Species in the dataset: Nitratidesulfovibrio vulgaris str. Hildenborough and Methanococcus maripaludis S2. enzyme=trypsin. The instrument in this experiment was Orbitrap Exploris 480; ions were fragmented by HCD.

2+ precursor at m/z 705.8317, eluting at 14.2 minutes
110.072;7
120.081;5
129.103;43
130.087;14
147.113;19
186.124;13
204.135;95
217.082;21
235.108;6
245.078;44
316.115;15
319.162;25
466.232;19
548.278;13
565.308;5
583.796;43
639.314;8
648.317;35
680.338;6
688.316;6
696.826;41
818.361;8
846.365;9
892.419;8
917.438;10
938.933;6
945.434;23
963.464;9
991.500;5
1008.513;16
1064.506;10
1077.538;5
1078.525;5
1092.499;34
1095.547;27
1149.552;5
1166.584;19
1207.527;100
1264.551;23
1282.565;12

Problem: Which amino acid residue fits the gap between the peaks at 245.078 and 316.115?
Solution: Subtraction gives 71.037, which matches the residue mass of alanine (A) (71.037).

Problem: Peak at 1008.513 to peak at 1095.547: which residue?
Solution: gap=87.034; residue=serine (S); residue mass=87.032

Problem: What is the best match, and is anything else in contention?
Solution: {"DEASGTREVFDGK": "99%"}

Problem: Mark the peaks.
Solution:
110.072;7 unknown
120.081;5 immonium F
129.103;43 y1-H2O
130.087;14 y1-NH3
147.113;19 y1
186.124;13 y2-H2O
204.135;95 y2
217.082;21 a2
235.108;6 unknown
245.078;44 b2
316.115;15 b3
319.162;25 y3
466.232;19 y4
548.278;13 y10 2+
565.308;5 unknown
583.796;43 y11 2+
639.314;8 y12-H2O 2+
648.317;35 y12 2+
680.338;6 unknown
688.316;6 unknown
696.826;41 prec-H2O 2+
818.361;8 unknown
846.365;9 b8
892.419;8 unknown
917.438;10 a9
938.933;6 unknown
945.434;23 b9
963.464;9 unknown
991.500;5 unknown
1008.513;16 y9
1064.506;10 a10
1077.538;5 y10-H2O
1078.525;5 y10-NH3
1092.499;34 b10
1095.547;27 y10
1149.552;5 y11-NH3
1166.584;19 y11
1207.527;100 b11
1264.551;23 b12
1282.565;12 unknown

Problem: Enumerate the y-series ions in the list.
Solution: y1, y2, y3, y4, y9, y10, y11 and y12.

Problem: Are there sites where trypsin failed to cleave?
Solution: 1, C-terminal to R7.

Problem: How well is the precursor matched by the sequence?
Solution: The m/z calculates to 705.8284, so the error is +4.6 ppm.